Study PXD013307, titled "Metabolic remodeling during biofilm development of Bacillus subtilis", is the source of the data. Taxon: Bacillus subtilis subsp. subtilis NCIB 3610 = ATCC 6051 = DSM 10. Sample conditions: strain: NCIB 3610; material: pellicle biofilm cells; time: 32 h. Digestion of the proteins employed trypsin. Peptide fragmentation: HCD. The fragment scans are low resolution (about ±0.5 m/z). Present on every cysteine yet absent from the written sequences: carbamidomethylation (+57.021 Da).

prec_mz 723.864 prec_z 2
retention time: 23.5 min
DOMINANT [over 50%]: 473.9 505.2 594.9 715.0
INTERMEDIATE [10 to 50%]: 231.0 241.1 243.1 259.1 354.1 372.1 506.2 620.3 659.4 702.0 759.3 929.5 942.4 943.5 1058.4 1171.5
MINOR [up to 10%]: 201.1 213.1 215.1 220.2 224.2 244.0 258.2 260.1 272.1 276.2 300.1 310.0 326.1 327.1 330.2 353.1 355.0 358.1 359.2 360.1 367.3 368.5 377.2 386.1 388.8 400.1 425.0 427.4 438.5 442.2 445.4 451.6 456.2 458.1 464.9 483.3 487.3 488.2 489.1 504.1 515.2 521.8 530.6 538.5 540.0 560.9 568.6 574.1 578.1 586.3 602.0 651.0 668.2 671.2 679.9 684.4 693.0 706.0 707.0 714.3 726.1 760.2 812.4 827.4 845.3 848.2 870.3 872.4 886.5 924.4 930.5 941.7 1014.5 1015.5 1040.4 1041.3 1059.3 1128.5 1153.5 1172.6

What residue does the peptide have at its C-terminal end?
Arginine, written R.

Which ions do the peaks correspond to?
- 231.0: a2
- 241.1: b2-H2O
- 258.2: y2-H2O
- 259.1: b2
- 276.2: y2
- 354.1: b3-H2O
- 355.0: b3-H2O M+1
- 359.2: y3-H2O
- 372.1: b3
- 377.2: y3
- 473.9: y8++
- 487.3: y4-H2O
- 505.2: y4
- 506.2: y4 M+1
- 594.9: y10++
- 620.3: y5
- 659.4: y11++
- 671.2: b6
- 715.0: p-H2O++
- 759.3: y6-NH3
- 760.2: y6-NH3 M+1
- 827.4: b7
- 872.4: y7-NH3
- 924.4: b8-H2O
- 929.5: y8-NH3
- 930.5: y8-NH3 M+1
- 942.4: b8
- 943.5: b8 M+1
- 1058.4: y9-NH3
- 1059.3: y9-NH3 M+1
- 1153.5: b10-H2O
- 1171.5: b10
- 1172.6: b10 M+1

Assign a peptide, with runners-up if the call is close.
EELEGLRDQTTR
Reliability: 0.99
Other candidates: none found